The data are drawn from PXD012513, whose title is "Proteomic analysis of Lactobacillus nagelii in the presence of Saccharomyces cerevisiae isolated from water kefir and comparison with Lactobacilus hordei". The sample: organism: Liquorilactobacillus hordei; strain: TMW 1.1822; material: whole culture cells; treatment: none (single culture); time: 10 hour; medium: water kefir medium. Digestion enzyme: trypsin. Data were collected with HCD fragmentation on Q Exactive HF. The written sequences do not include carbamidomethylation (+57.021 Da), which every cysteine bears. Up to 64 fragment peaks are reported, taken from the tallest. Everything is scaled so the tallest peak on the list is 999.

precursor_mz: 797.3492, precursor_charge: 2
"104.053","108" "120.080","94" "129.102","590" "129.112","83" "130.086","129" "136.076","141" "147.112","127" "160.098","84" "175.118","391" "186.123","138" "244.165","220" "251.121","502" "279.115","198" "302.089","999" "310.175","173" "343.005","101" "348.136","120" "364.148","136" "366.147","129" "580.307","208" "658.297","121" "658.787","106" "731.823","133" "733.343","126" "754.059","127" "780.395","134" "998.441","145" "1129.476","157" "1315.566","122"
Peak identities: 147.112: y1, 310.175: y2, 998.441: y8, 1129.476: y9, 1315.566: y11, 658.297: y11^2, 731.823: y12^2, 279.115: b2, 366.147: b3, 129.102: y1-H2O, 130.086: y1-NH3, 348.136: b3-H2O, 251.121: a2, 104.053: Imm-M, 120.080: Imm-F, 136.076: Imm-Y
ID: MFSVMDKDNSEYK
Match confidence: 99%
PTMs: none
Molecular formula: C68H104N16O24S2
Error: -0.8 ppm
Intensity explained: 51%
Backbone bonds with an ion: 7 of 12
Protein: Transcriptional regulator (BSQ49_00880, A0A3Q8CWW5)
Protein positions: 63-75
Species: Liquorilactobacillus hordei
Stretches of unproven order: D6-E11